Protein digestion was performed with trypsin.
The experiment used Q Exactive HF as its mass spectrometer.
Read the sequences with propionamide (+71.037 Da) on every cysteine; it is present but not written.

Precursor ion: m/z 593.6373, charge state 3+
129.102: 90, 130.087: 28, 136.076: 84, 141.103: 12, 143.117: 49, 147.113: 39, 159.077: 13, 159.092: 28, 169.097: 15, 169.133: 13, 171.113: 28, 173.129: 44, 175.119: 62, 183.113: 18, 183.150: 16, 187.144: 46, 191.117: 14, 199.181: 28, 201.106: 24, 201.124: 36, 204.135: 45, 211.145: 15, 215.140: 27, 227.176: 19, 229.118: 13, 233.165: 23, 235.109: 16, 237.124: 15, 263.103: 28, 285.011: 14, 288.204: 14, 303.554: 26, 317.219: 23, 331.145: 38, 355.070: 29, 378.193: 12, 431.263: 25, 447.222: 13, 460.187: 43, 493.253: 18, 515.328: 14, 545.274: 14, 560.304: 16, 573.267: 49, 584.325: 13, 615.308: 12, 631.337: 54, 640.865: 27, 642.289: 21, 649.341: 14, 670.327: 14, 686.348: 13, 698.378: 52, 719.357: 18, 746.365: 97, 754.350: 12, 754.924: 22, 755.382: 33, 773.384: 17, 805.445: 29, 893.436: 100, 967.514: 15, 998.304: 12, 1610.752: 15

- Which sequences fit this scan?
  CGVEILSLFDAENLGK - 0.99

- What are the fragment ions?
  y1-H2O: 129.102
y1-NH3: 130.087
y1: 147.113
y2: 204.135
y3: 317.219
b3: 331.145
y4: 431.263
y8++: 447.222
b4: 460.187
a5: 545.274
y5: 560.304
b5: 573.267
y6: 631.337
b6: 686.348
y7: 746.365
b7-H2O: 755.382
b7: 773.384
y8: 893.436